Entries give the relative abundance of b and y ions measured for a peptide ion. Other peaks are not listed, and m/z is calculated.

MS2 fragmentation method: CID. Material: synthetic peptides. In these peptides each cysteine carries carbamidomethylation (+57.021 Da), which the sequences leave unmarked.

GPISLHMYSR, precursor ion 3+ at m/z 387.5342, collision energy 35
155.081(12%) [b2]
268.166(6%) [b3]
278.631(2%) [y4^2+]
303.174(3%) [b6^2+]
347.160(9%) [y5^2+]
355.198(2%) [b4]
368.694(34%) [b7^2+]
403.703(12%) [y6^2+]
425.214(4%) [y3]
447.219(100%) [y7^2+]
468.282(1%) [b5]
503.761(93%) [y8^2+]
552.287(2%) [y9^2+]
556.255(7%) [y4]
605.341(1%) [b6]

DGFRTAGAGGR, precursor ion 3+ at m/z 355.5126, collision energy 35
145.085(10%) [y3^2+]
173.056(16%) [b2]
175.119(3%) [y1]
180.603(12%) [y4^2+]
209.114(30%) [y5^2+]
232.140(8%) [y2]
238.616(1%) [b4^2+]
244.632(4%) [y6^2+]
289.162(88%) [y3]
295.156(3%) [y7^2+]
320.124(7%) [b3]
324.659(54%) [b6^2+]
360.199(11%) [y4]
373.207(46%) [y8^2+]
388.688(37%) [b8^2+]
417.220(100%) [y5]
445.709(2%) [b10^2+]
446.741(61%) [y9^2+]
475.252(39%) [y10^2+]
476.225(15%) [b4]
488.258(4%) [y6]
577.273(3%) [b5]
589.305(1%) [y7]
648.310(13%) [b6]
705.331(4%) [b7]

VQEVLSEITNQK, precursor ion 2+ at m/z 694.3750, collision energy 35
228.134(19%) [b2]
275.171(5%) [y2]
357.177(29%) [b3]
389.214(57%) [y3]
456.245(27%) [b4]
490.262(59%) [y4]
569.329(35%) [b5]
580.812(3%) [y10^2+]
603.346(30%) [y5]
644.841(9%) [y11^2+]
656.361(10%) [b6]
732.389(30%) [y6]
785.404(15%) [b7]
819.421(100%) [y7]
898.488(29%) [b8]
932.505(79%) [y8]
999.536(35%) [b9]
1031.573(35%) [y9]
1113.579(6%) [b10]
1160.616(73%) [y10]
1241.637(7%) [b11]

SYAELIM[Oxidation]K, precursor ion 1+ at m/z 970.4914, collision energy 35
294.148(39%) [y2]
322.140(4%) [b3]
407.232(35%) [y3]
451.182(18%) [b4]
520.316(88%) [y4]
564.266(88%) [b5]
649.359(38%) [y5]
677.350(100%) [b6]
720.396(19%) [y6]
824.386(26%) [b7]
883.459(7%) [y7]

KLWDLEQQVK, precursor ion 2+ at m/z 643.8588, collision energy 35
242.186(10%) [b2]
246.181(3%) [y2]
374.240(2%) [y3]
428.266(11%) [b3]
457.243(1%) [b7^2+]
502.298(16%) [y4]
521.272(5%) [b8^2+]
523.269(2%) [y8^2+]
543.293(36%) [b4]
570.806(3%) [b9^2+]
579.811(4%) [y9^2+]
631.341(23%) [y5]
656.377(7%) [b5]
744.425(56%) [y6]
785.419(17%) [b6]
859.452(49%) [y7]
913.478(7%) [b7]
1041.536(14%) [b8]
1045.531(100%) [y8]
1140.605(22%) [b9]
1158.615(56%) [y9]

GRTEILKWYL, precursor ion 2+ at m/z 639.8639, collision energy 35
295.165(15%) [y2]
315.178(2%) [b3]
399.745(4%) [b7^2+]
418.257(1%) [y6^2+]
444.220(11%) [b4]
481.245(24%) [y3]
492.785(69%) [b8^2+]
557.304(20%) [b5]
574.317(85%) [b9^2+]
609.340(13%) [y4]
611.353(2%) [y9^2+]
670.388(51%) [b6]
722.424(5%) [y5]
798.483(100%) [b7]
835.508(2%) [y6]
984.562(20%) [b8]

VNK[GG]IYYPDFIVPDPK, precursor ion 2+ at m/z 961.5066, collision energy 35
456.245(48%) [y4]
554.277(2%) [b8^2+]
555.314(13%) [y5]
569.341(33%) [b4]
595.808(2%) [y10^2+]
668.398(4%) [y6]
732.404(28%) [b5]
733.888(11%) [b11^2+]
782.414(2%) [b12^2+]
815.466(12%) [y7]
854.951(14%) [y13^2+]
888.454(2%) [b14^2+]
895.467(56%) [b6]
911.972(5%) [y14^2+]
930.493(4%) [y8]
1027.546(100%) [y9]
1107.547(4%) [b8]
1190.609(63%) [y10]
1254.615(5%) [b9]
1353.672(89%) [y11]
1367.699(13%) [b10]
1466.757(66%) [y12]
1678.848(36%) [b13]

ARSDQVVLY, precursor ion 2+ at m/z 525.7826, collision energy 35
182.081(38%) [y1]
228.146(3%) [b2]
295.165(23%) [y2]
378.704(14%) [b7^2+]
394.234(6%) [y3]
435.246(43%) [b8^2+]
657.331(11%) [b6]
756.400(50%) [b7]
823.420(2%) [y7]
869.484(100%) [b8]

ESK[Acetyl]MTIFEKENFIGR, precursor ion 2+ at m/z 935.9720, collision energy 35
345.224(5%) [y3]
387.187(9%) [b3]
492.293(7%) [y4]
518.228(2%) [b4]
568.786(1%) [b9^2+]
570.296(2%) [y9^2+]
606.336(27%) [y5]
619.276(3%) [b5]
626.838(1%) [y10^2+]
677.362(6%) [y11^2+]
732.360(4%) [b6]
735.378(34%) [y6]
742.882(15%) [y12^2+]
820.405(1%) [b13^2+]
827.935(26%) [y13^2+]
863.473(49%) [y7]
871.451(32%) [y14^2+]
879.428(2%) [b7]
992.516(39%) [y8]
1008.471(3%) [b8]
1136.566(2%) [b9]
1139.584(100%) [y9]
1252.668(31%) [y10]
1265.608(9%) [b10]
1353.716(40%) [y11]
1379.651(5%) [b11]
1484.757(12%) [y12]
1526.720(3%) [b12]
1639.804(3%) [b13]
1696.825(1%) [b14]

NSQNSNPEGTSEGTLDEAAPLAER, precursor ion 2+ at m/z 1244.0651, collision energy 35
531.216(18%) [b5]
585.336(100%) [y5]
645.259(4%) [b6]
656.373(40%) [y6]
727.410(6%) [y7]
856.452(24%) [y8]
871.354(10%) [b8]
873.413(6%) [y17^2+]
921.939(27%) [y18^2+]
971.479(8%) [y9]
1079.498(8%) [y21^2+]
1084.563(14%) [y10]
1116.455(6%) [b11]
1143.528(14%) [y22^2+]
1185.611(31%) [y11]
1371.675(10%) [y13]
1458.707(35%) [y14]
1516.651(5%) [b15]
1559.755(12%) [y15]
1616.776(15%) [y16]
1631.678(13%) [b16]
1760.721(4%) [b17]
1831.758(14%) [b18]
1842.872(80%) [y18]
1902.795(21%) [b19]
1956.915(12%) [y19]

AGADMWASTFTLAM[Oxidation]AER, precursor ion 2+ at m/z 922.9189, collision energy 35
304.162(3%) [y2]
315.130(5%) [b4]
375.199(16%) [y3]
446.170(10%) [b5]
522.234(35%) [y4]
528.263(5%) [y9^2+]
571.779(6%) [y10^2+]
593.271(61%) [y5]
607.298(4%) [y11^2+]
632.250(28%) [b6]
700.337(4%) [y12^2+]
703.287(43%) [b7]
706.355(35%) [y6]
765.858(11%) [y13^2+]
790.319(20%) [b8]
807.403(54%) [y7]
823.371(5%) [y14^2+]
887.400(8%) [y16^2+]
891.367(66%) [b9]
954.471(52%) [y8]
1038.435(12%) [b10]
1055.519(31%) [y9]
1139.483(9%) [b11]
1142.551(100%) [y10]
1213.588(77%) [y11]
1252.567(12%) [b12]
1323.604(19%) [b13]
1399.667(33%) [y12]
1470.639(12%) [b14]
1530.708(2%) [y13]
1541.676(3%) [b15]
1670.719(13%) [b16]